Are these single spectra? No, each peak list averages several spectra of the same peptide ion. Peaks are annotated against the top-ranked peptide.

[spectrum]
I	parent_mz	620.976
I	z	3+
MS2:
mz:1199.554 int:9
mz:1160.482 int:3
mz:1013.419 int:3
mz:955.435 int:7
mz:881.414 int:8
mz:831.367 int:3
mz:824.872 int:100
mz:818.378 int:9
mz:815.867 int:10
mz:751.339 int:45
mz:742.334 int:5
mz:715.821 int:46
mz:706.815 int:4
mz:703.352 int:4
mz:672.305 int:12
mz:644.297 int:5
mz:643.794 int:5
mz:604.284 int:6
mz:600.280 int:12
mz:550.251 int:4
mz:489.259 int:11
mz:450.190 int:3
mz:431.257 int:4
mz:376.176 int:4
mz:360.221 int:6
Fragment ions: 376.176 (y4) | 489.259 (y5) | 604.284 (y6) | 703.352 (y7) | 818.378 (y8) | 955.435 (y9) | 1199.554 (y11) | 600.280 (y11 2+) | 643.794 (y12 2+) | 672.305 (y13 2+) | 715.821 (y14 2+) | 751.339 (y15 2+) | 824.872 (y16 2+) | 550.251 (y16 3+) | 881.414 (y17 2+) | 360.221 (b3) | 431.257 (b4) | 706.815 (y14-H2O 2+) | 742.334 (y15-H2O 2+) | 815.867 (y16-H2O 2+) | 644.297 (y12 2+ isotope)
Candidates, best first:
  VIFASGSPFHDVDLGDGK - 99%
Theoretical neutral mass: 1859.9054 Da; Matched intensity: 96%; Bonds covered: 13 of 17; Order not fixed by the main ion series: P8-F9, G15-K18

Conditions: Sampled organism(s): Zea mays. Dissociation method: CID.